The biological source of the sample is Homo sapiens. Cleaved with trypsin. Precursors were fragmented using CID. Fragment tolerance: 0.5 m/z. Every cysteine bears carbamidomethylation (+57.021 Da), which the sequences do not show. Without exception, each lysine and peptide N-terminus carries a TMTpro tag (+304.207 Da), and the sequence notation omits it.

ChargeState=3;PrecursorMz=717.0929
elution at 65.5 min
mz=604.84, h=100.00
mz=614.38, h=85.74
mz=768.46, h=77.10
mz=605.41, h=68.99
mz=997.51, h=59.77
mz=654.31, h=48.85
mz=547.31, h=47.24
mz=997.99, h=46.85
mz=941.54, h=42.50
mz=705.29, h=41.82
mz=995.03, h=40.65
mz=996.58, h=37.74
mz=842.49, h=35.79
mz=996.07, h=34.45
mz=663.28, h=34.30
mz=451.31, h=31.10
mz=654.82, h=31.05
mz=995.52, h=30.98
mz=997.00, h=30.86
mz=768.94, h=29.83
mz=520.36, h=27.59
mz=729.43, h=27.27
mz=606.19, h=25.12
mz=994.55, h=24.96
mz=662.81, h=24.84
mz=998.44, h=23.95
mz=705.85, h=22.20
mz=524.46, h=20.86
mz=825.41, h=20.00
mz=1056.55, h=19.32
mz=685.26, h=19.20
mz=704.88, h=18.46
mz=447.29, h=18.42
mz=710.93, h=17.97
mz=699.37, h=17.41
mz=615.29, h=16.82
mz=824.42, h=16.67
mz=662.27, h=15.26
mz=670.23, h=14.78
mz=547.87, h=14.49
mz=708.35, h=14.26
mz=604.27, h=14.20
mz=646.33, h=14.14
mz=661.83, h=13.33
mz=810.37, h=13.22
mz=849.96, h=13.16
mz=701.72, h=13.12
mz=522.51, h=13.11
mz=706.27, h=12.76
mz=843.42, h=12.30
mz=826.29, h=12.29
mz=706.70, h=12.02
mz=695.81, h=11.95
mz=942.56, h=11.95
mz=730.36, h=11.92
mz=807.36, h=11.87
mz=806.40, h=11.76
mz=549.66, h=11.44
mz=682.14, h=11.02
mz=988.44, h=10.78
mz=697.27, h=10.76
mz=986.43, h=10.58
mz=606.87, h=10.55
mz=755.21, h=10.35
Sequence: KLGADDVIDYK [confident]
Molecular formula: C79[13C]21H164N16[15N]6O28
Calculated mass: 2148.2612 Da
Share of listed intensity explained: 36%
Backbone bonds with an ion: 6 of 10
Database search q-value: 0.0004
Organism: Homo sapiens
Measured neutral mass: 2148.257 Da
Annotation:
ion	m/z
y1	451.31
y2	614.38
y3	729.43
y4	842.49
y5	941.54
y6	1056.55
b5 2+	547.31
b6 2+	604.84
b7 2+	654.31
b8 2+	710.93
b9 2+	768.46
b10 2+	849.96
y2 M+1	615.29
y3 M+1	730.36
y4 M+1	843.42
y5 M+1	942.56